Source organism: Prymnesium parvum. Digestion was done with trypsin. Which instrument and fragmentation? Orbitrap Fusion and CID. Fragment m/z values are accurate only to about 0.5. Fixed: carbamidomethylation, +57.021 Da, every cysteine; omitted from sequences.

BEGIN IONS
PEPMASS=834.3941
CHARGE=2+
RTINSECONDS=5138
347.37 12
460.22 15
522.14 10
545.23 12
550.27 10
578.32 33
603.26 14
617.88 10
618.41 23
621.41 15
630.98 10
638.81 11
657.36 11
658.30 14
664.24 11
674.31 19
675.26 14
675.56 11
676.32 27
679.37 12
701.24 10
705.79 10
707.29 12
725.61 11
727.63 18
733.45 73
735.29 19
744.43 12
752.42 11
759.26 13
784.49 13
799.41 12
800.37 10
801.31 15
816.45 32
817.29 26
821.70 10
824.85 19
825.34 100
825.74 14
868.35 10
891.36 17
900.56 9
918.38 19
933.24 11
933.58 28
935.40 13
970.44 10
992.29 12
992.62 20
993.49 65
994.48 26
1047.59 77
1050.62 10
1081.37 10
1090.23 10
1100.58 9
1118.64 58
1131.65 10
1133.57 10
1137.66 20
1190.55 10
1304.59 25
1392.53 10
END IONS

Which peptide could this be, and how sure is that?
FSEWANTVDGTLAEK
Confidence: 99%
Alternatives: nothing close

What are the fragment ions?
347.37,y3
460.22,y4
550.27,b4
603.26,b5-H2O
618.41,y6
621.41,b5
707.29,a6
733.45,y7
735.29,b6
825.34,prec-H2O++
918.38,b8-NH3
933.58,y9
935.40,b8
1047.59,y10
1050.62,b9
1100.58,y11-H2O
1118.64,y11
1190.55,b11-H2O
1304.59,y12 or b12-NH3

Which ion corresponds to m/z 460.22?
At m/z 460.22: y4, corresponding to the last 4 residues (LAEK), charge 1+.

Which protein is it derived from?
Uncharacterized protein (AB1Y20_001598, A0AB34K876), residues 630 to 644.

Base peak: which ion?
It is prec-H2O++ at m/z 825.34: the whole peptide after loss of water.

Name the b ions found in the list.
b4, b5, b6, b8 and b9.